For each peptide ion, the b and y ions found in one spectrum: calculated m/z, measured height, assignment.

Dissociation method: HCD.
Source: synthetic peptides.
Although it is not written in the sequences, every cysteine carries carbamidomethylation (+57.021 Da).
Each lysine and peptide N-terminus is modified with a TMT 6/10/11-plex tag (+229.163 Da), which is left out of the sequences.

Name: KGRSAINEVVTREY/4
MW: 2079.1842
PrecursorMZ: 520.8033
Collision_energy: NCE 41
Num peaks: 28
182.081 12 y1
267.522 10 b3^3
294.218 2 b1^2
296.532 13 b4^3
311.124 2 y2
320.211 16 b5^3
322.728 2 b2^2
334.174 2 y5^2
357.906 7 b6^3
395.920 56 b7^3
400.779 4 b3^2
438.935 100 b8^3
444.295 5 b4^2
467.225 9 y3
471.957 22 b9^3
479.814 15 b5^2
504.980 4 b10^3
536.356 15 b6^2
538.663 3 b11^3
568.273 54 y4
593.377 47 b7^2
657.898 66 b8^2
667.341 83 y5
707.433 12 b9^2
756.967 2 b10^2
766.409 21 y6
895.452 7 y7
1009.495 5 y8

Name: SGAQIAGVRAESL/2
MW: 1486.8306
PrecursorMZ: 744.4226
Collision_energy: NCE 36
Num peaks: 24
132.102 18 y1
219.134 48 y2
317.202 71 b1
348.177 3 y3
374.224 39 b2
419.214 2 y4
445.261 50 b3
535.319 58 b9^2
570.838 8 b10^2
573.319 100 b4
575.315 11 y5
635.359 57 b11^2
674.383 3 y6
678.875 25 b12^2
686.403 49 b5
731.405 17 y7
757.441 42 b6
802.442 28 y8
814.462 46 b7
913.530 19 b8
915.526 17 y9
1043.584 12 y10
1114.621 9 y11
1171.643 22 y12

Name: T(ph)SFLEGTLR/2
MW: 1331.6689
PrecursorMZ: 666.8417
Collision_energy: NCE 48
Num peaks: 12
175.119 100 y1
288.203 16 y2
389.251 4 y3
411.184 6 b1
446.272 51 y4
498.216 3 b2
575.315 12 y5
645.285 6 b3
688.399 10 y6
758.369 2 b4
835.467 4 y7
922.499 8 y8

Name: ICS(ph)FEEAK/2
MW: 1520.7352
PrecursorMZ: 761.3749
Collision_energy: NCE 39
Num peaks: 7
343.254 100 b1
376.276 78 y1
447.313 68 y2
503.285 45 b2
576.355 42 y3
705.398 22 y4
852.466 22 y5

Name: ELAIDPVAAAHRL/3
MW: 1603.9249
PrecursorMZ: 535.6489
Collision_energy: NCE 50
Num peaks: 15
213.135 3 y3^2
248.653 1 y4^2
284.172 1 y5^2
288.203 9 y2
359.213 73 b1
425.262 8 y3
472.297 77 b2
496.299 9 y4
543.334 100 b3
567.336 14 y5
638.373 29 y6
656.418 14 b4
737.442 6 y7
771.445 48 b5
834.494 4 y8

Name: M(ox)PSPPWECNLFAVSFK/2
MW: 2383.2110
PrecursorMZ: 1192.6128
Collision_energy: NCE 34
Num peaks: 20
376.276 56 y1
377.206 100 b1
474.258 3 b2
523.344 32 y2
561.290 45 b3
610.376 98 y3
709.445 35 y4
780.482 39 y5
863.945 5 y12^2
912.471 93 y13^2
927.550 26 y6
941.475 4 b6
1004.514 13 y15^2
1040.634 9 y7
1070.518 6 b7
1154.677 5 y8
1314.708 10 y9
1443.750 5 y10
1726.882 4 y12
1823.935 5 y13

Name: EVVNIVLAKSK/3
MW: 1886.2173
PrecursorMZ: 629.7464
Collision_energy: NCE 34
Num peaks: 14
359.213 100 b1
446.305 50 y4^2
458.281 50 b2
463.308 100 y2
502.847 100 y5^2
552.381 50 y6^2
557.350 50 b3
665.945 100 y8^2
671.393 100 b4
712.966 100 b9^2
715.479 100 y9^2
765.013 100 y10^2
784.477 50 b5
891.603 50 y4

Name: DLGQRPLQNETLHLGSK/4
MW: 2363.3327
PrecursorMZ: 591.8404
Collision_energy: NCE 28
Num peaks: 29
317.210 1 y4^2
345.197 6 b1
376.276 9 y1
385.740 25 y5^2
400.235 9 b5^2
442.282 2 y6^2
458.281 1 b2
463.308 16 y2
492.806 2 y7^2
505.303 3 b7^2
515.303 2 b3
520.329 100 y3
569.333 14 b8^2
577.983 31 b13^3
615.678 8 b14^3
617.353 22 y14^3
626.354 7 b9^2
633.413 52 y4
634.685 4 b15^3
643.361 2 b4
663.695 2 b16^3
674.055 3 y16^3
678.378 2 y10^2
690.875 17 b10^2
741.399 51 b11^2
770.472 6 y5
783.446 4 y12^2
797.941 82 b12^2
866.471 9 b13^2

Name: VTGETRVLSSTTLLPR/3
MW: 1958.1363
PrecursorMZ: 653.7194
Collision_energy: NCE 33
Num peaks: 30
175.119 34 y1
272.172 26 y2
329.239 24 b1
385.256 8 y3
430.286 13 b2
437.253 24 b6^2
437.753 8 y8^2
486.787 5 b7^2
487.308 16 b3
498.340 5 y4
543.329 5 b8^2
543.830 3 y10^2
586.845 3 b9^2
599.388 11 y5
616.350 76 b4
630.361 8 b10^2
672.404 100 y12^2
680.885 11 b11^2
700.435 13 y6
717.398 29 b5
731.409 58 b12^2
765.436 8 y14^2
787.467 26 y7
787.951 45 b13^2
815.960 29 y15^2
844.493 24 b14^2
874.499 50 y8
987.583 32 y9
1086.652 29 y10
1574.895 3 b13

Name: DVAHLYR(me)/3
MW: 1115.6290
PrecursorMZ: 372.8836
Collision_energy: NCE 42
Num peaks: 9
189.135 33 y1
301.674 4 y4^2
345.197 100 b1
352.198 19 y2
444.266 49 b2
465.282 26 y3
515.303 21 b3
602.341 3 y4
673.378 1 y5

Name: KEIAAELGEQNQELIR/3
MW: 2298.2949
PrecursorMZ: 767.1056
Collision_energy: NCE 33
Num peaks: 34
175.119 24 y1
288.203 7 y2
294.218 3 b1^2
358.739 37 b2^2
401.287 21 y3
415.281 30 b3^2
450.800 35 b4^2
486.318 33 b5^2
530.330 7 y4
550.839 100 b6^2
587.428 3 b1
600.323 2 y10^2
607.381 44 b7^2
635.892 21 b8^2
658.388 6 y5
700.414 25 b9^2
716.471 3 b2
764.443 13 b10^2
772.431 13 y6
821.464 6 b11^2
829.555 2 b3
885.494 4 b12^2
950.015 7 b13^2
971.629 3 b5
1006.557 3 b14^2
1029.532 5 y8
1063.099 3 b15^2
1086.554 25 y9
1100.672 6 b6
1199.638 9 y10
1213.756 1 b7
1328.680 3 y11
1399.718 3 y12
1470.755 3 y13